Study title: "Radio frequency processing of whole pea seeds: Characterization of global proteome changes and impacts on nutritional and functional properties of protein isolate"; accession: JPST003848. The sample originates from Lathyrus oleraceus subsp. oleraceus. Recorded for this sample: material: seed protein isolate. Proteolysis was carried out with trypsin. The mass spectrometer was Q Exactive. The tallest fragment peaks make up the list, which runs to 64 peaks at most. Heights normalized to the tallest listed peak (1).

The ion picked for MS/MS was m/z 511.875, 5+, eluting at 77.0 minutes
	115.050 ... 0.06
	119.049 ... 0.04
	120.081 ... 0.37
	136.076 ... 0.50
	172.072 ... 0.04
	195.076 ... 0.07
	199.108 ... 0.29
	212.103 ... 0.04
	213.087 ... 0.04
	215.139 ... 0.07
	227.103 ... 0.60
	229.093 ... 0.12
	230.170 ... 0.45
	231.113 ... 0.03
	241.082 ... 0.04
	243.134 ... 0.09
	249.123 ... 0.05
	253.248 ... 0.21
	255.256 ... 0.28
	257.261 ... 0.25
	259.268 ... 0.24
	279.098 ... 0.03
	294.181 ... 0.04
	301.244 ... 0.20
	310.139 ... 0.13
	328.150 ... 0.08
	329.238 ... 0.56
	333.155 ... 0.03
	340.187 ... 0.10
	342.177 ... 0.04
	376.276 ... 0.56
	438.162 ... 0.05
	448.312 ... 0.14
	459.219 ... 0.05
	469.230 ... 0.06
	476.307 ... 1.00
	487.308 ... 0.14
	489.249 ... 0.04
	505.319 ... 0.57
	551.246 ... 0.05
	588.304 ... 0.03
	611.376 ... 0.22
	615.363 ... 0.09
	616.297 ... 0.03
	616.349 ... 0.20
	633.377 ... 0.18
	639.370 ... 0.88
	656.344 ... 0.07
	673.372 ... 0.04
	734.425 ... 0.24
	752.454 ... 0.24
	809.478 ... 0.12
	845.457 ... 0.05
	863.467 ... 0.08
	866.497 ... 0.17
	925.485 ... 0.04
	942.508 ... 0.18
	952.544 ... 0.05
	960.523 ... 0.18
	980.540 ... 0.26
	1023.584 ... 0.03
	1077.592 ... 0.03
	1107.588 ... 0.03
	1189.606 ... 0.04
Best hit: [+229.1629]-VFYLGGNPEIEFPETQEK[+229.1629]
Chance of being right: 99%
Mods: a TMT 6/10/11-plex tag on the N-terminus and a TMT 6/10/11-plex tag on K18
Elemental formula: C113[13C]8H181N23[15N]2O35
Matched intensity: 84%
Neutral mass: 2554.339 Da
Residues the ladder does not order: E9-E11
Assignments: b2 (476.307), b3 (639.370), int(PE) (227.103), y2 (505.319), b1 (329.238), y1 (376.276), Y immonium (136.076), whole tag (230.170), F immonium (120.081), int(PE-CO) (199.108), b7 (980.540), b4 (752.454), y4 (734.425), a3 (611.376), a1 (301.244), y3-NH3 (616.349), y6-H2O (942.508), y6 (960.523), y3 (633.377), b6 (866.497), y2-H2O (487.308), a2 (448.312), int(PET-H2O) (310.139), b5 (809.478), int(GGN) (229.093), int(PEI) (340.187), y3-H2O (615.363), int(EI) (243.134), y5 (863.467), int(PET) (328.150), int(EI-CO) (215.139), int(PEIE) (469.230), int(GG) (115.050), a7 (952.544), y5-H2O (845.457), int(GN) (172.072), int(LGGN) (342.177), int(NP) (212.103), b9-NH3 (1189.606), int(PEIEF) (616.297), b8 (1077.592), y7 (1107.588)